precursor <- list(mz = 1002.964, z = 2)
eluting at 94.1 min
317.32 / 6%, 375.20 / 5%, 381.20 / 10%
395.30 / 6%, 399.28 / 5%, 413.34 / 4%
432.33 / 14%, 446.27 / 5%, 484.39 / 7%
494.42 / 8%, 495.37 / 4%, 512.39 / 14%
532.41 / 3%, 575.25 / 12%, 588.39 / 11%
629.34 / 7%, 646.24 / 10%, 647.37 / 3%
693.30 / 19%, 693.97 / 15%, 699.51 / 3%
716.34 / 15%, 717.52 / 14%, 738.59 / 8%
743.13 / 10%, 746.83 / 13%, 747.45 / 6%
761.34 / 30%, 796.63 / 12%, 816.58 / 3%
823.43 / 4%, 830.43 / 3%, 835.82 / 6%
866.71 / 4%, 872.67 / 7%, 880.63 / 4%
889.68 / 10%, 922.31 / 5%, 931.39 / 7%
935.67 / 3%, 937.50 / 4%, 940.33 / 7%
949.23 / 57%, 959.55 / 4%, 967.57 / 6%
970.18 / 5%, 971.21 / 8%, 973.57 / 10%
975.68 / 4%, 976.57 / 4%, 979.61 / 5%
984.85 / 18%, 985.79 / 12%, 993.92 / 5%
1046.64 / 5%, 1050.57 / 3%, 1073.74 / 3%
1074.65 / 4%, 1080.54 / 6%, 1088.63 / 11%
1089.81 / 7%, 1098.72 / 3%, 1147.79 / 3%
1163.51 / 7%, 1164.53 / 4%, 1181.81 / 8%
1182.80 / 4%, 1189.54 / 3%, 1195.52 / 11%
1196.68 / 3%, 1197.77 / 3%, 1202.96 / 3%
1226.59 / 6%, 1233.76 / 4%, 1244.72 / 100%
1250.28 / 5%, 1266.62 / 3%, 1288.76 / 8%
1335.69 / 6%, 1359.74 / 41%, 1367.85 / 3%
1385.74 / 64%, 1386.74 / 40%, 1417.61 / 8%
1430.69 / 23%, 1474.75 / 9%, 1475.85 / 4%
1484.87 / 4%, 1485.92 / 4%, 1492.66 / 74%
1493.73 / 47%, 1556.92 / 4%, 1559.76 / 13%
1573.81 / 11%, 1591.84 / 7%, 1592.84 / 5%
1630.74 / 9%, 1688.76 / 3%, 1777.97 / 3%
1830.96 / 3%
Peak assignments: 317.32 y3; 375.20 b3; 432.33 y4; 446.27 b4; 575.25 b5; 588.39 y6; 646.24 b6; 647.37 b6 iso1; 699.51 y7-H2O; 761.34 b7; 816.58 y8; 830.43 a8; 889.68 y17++; 959.55 b9; 1074.65 b10; 1189.54 b11; 1226.59 y12-H2O; 1244.72 y12; 1288.76 b12; 1359.74 y13; 1417.61 b13; 1430.69 y14; 1474.75 b14; 1475.85 b14 iso1; 1559.76 y15; 1573.81 b15; 1630.74 y16; 1688.76 b16; 1777.97 y17; 1830.96 b18
Hits:
* (cam)-LGFAEADPTDDVEGVDAAR, probability 70%

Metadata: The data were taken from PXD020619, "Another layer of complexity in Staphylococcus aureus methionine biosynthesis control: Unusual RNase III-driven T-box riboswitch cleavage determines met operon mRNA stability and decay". Organism: Staphylococcus aureus subsp. aureus str. Newman. Sample conditions: strain: Newman; material: cells; medium: chemically defined medium without methionine; treatment: methionine addition after methionine deprivation; dose: 10 mM methionine; time: 60 min after methionine addition; method: Orbitrap Elite, label-free. Peptides were generated by digestion with trypsin. Ion dissociation was performed by CID. Fragment m/z values are accurate only to about 0.5.